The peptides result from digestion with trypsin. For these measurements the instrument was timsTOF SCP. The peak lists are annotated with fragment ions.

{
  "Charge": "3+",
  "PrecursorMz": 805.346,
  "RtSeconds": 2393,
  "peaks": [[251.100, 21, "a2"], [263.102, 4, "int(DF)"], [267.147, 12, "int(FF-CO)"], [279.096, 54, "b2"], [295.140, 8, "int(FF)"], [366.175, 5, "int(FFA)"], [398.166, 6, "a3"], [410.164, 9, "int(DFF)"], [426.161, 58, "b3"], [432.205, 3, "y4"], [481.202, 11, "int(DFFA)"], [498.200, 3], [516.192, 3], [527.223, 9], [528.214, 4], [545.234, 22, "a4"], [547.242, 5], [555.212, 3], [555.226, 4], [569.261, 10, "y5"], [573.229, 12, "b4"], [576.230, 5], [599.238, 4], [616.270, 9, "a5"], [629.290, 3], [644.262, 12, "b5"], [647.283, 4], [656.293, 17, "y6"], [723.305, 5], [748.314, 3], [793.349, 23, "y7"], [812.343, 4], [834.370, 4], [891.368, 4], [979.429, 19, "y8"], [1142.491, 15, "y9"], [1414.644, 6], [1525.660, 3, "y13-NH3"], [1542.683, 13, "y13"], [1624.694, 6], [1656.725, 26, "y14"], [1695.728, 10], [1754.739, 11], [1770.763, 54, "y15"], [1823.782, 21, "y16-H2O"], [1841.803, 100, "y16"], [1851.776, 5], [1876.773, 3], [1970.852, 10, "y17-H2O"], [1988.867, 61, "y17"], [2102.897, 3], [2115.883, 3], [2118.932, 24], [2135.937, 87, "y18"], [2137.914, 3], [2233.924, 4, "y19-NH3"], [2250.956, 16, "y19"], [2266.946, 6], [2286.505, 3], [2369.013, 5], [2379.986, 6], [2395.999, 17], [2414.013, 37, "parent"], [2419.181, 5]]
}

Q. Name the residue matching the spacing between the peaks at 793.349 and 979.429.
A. For a gap of 186.080, the match is tryptophan (W), with residue mass 186.079.

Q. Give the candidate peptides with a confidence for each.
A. {"YDFFANNEGTLYWHSHDGLQ": "confident, 99%"}

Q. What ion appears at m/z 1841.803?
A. For m/z 1841.803, the assignment is y16: the last 16 residues (ANNEGTLYWHSHDGLQ), charge 1+.

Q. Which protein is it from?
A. Laccase BP76 (A0A0S3AND7), residues 169 to 188.

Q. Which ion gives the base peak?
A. The peak at m/z 1841.803 comes from y16, that is, the last 16 residues (ANNEGTLYWHSHDGLQ), charge 1+.

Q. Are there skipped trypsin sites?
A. No site was missed.